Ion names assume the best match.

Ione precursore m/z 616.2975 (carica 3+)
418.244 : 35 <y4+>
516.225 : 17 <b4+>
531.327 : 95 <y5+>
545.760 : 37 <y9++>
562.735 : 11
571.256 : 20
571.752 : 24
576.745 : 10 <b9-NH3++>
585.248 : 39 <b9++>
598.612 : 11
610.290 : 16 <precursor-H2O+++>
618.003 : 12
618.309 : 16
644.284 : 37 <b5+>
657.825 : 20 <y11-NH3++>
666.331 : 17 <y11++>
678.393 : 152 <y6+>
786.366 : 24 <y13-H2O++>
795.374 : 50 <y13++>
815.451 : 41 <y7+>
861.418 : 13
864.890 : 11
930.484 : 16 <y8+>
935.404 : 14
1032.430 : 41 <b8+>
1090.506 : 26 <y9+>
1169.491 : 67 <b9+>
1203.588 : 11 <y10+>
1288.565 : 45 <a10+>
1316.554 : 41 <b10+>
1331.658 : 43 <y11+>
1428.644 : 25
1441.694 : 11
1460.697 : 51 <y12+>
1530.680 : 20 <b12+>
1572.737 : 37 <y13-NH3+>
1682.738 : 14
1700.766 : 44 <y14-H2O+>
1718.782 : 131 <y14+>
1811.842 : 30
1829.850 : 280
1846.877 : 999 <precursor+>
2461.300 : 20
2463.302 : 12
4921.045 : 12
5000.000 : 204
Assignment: KEEEQLC(+57.02)DHFITAAR (0.99)
Modifications: carbamidomethylation on C7 | Monoisotopic mass: 1845.8679 Da | Precursor error: +1.5 ppm | Matched intensity: 74% | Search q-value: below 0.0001 | Neutral mass: 1845.871 Da

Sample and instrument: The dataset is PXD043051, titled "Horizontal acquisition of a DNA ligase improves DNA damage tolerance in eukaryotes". Species sampled: Adineta vaga. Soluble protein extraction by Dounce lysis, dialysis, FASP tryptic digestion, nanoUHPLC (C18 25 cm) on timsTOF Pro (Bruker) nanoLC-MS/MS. Sample conditions: material: whole animal soluble protein extract. Peptides were generated by digestion with trypsin. MS/MS acquired on timsTOF Pro.